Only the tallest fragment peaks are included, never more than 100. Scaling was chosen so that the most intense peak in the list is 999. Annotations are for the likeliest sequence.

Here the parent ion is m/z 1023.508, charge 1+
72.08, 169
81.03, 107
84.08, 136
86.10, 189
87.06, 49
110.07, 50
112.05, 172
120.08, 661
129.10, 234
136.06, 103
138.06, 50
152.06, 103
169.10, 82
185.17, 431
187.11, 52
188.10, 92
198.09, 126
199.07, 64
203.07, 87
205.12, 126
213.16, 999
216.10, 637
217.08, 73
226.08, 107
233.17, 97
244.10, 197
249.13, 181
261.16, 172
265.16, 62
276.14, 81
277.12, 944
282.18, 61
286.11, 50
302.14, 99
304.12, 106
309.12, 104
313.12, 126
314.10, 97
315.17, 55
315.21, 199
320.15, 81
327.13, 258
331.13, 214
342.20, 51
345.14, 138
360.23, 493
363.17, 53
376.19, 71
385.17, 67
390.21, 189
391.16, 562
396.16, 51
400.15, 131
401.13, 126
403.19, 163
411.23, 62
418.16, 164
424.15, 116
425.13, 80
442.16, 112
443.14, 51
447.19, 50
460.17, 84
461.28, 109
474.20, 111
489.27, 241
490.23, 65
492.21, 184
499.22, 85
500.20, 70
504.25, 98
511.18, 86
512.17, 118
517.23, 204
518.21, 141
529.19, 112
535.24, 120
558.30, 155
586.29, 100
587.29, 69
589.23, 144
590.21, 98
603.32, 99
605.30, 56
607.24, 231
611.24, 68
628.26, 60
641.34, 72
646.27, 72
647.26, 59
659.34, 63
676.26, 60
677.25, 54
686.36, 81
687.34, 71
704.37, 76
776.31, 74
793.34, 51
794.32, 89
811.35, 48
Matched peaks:
* 205.12 = y2
* 320.15 = y3
* 535.24 = y5
* 811.35 = y7
* 213.16 = b2
* 360.23 = b3
* 489.27 = b4
* 603.32 = b5
* 704.37 = b6
* 187.11 = y2-H2O
* 302.14 = y3-H2O
* 403.19 = y4-H2O
* 517.23 = y5-H2O
* 518.21 = y5-NH3
* 646.27 = y6-H2O
* 647.26 = y6-NH3
* 793.34 = y7-H2O
* 794.32 = y7-NH3
* 586.29 = b5-NH3
* 686.36 = b6-H2O
* 687.34 = b6-NH3
* 185.17 = a2
* 461.28 = a4
* 286.11 = internal-TDS-H2O
* 304.12 = internal-TDS
* 313.12 = internal-NTD-H2O
* 327.13 = internal-ENT-H2O
* 331.13 = internal-NTD
* 345.14 = internal-ENT
* 390.21 = internal-LFE
* 391.16 = internal-FEN
* 418.16 = internal-NTDS
* 460.17 = internal-ENTD
* 492.21 = internal-FENT
* 504.25 = internal-LFEN
* 72.08 = imm. V
* 86.10 = imm. L/I
* 87.06 = imm. N
* 120.08 = imm. F
* 587.29 = b5-NH3 13C
Ranked matches:
- VLFENTDSV	0.99
Modifications: none; Formula: C45H70N10O17; Explained intensity: 50%; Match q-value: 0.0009; From protein: RNA-binding protein 34 (RBM34, P42696); Location: 333-341; Organism: Homo sapiens; Neutral mass: 1022.501 Da

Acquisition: Species sampled: Homo sapiens. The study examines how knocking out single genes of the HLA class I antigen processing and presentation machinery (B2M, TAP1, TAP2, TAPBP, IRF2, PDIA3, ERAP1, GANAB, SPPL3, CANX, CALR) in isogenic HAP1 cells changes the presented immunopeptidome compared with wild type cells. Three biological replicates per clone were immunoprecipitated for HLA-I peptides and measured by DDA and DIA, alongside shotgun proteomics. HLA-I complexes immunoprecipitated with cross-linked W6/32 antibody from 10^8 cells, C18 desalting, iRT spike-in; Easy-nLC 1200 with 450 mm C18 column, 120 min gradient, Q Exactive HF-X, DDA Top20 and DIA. The sample: strain: HAP1; material: cultured cells; extract: HLA class I immunopeptides (W6/32 immunoprecipitation). Undigested sample; no protease applied. Peptides were fragmented with HCD.